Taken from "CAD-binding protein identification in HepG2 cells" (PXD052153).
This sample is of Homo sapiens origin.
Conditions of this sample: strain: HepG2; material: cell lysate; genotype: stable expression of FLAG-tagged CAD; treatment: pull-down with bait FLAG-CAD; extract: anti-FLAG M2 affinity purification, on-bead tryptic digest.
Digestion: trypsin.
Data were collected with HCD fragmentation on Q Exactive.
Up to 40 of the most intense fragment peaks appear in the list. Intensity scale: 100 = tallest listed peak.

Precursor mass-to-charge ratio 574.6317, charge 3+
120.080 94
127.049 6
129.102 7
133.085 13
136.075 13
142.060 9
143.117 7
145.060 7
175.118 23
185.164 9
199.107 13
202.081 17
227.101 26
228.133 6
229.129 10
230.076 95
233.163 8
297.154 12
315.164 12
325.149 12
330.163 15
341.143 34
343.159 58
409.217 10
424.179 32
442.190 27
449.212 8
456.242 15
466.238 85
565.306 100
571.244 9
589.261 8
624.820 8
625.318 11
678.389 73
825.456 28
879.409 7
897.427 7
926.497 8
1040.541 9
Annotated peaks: 120.080 -> Imm-F | 136.075 -> Imm-Y | 145.060 -> a1 | 175.118 -> y1 | 199.107 -> internal-PE-CO | 202.081 -> a2 | 227.101 -> internal-PE | 229.129 -> y2-NH3 | 230.076 -> b2 | 315.164 -> a3 | 325.149 -> b3-H2O | 341.143 -> internal-PEN | 343.159 -> b3 | 409.217 -> y3 | 442.190 -> internal-PENT | 449.212 -> y4-NH3 | 456.242 -> b4 | 466.238 -> y4 | 565.306 -> y5 | 589.261 -> internal-PENTF | 624.820 -> y11-H2O²⁺ | 625.318 -> y11-H2O²⁺ isotope | 678.389 -> y6 | 825.456 -> y7 | 879.409 -> b8-H2O | 897.427 -> b8 | 926.497 -> y8 | 1040.541 -> y9
Hits:
1. (cam)-DGLLPENTFIVGYAR, 65%
2. D(cam)GLLPENTFIVGYAR, 5%
3. other, 30%
Too few site-determining ions to place the modification firmly.